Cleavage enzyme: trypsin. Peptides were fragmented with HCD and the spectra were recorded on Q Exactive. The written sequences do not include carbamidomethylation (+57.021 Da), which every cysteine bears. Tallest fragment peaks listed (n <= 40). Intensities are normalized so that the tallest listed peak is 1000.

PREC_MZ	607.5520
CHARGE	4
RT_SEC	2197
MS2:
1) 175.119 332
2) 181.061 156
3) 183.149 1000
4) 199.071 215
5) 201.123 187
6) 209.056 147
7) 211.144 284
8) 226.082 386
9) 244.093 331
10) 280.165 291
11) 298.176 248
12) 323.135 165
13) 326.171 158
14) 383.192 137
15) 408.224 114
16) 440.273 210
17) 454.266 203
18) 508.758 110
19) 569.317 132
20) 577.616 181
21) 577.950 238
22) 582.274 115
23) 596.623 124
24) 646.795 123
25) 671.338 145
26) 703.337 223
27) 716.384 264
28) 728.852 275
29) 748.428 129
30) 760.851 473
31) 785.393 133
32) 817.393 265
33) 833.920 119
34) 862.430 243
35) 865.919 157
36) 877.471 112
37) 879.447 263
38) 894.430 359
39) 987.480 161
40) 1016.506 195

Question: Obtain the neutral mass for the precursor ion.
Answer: Subtract 1.00728 from the m/z and multiply the result by 4: 2426.179 Da.

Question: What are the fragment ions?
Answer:
y1+ +R: 175.12
y3+ +HK: 440.27
y4+ +E: 569.32
y5+ +F: 716.38
y6+ +Y: 879.45
y7+ +H: 1016.51
y7++: 508.76
y8++ +M[Oxidation]: 582.27
y9++ +Q[Deamidated]: 646.80
y10++ +L: 703.34
y11++ +D: 760.85
y12++ +L: 817.39
y13++ +P: 865.92
y13+++: 577.62
y14++ +G: 894.43
y14+++: 596.62
y16++ +SV: 987.48
b2+ +EN: 244.09
y10-CH4SO++: 671.34
y11-CH4SO++: 728.85
y12-CH4SO++: 785.39
y13-CH4SO++: 833.92
y14-CH4SO++: 862.43
b2-H2O+: 226.08
b3-H2O+: 323.14
int PI-CO: 183.15
int IS: 201.12
int PI: 211.14
int PIS-H2O: 280.17
int PIS: 298.18
int PLD: 326.17
int GPLD: 383.19
int PISVG: 454.27
y13+++ isotope: 577.95

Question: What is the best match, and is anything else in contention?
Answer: ENPISVGPLDLQ[Deamidated]M[Oxidation]HYFEHKR
Probability: 99%
Other contenders: none

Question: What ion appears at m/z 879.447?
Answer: m/z 879.447 represents y6+, namely the last 6 residues (YFEHKR), charge 1+.

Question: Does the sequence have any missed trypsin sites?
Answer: The number of missed sites is 1: after K19.

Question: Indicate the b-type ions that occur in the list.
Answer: b2.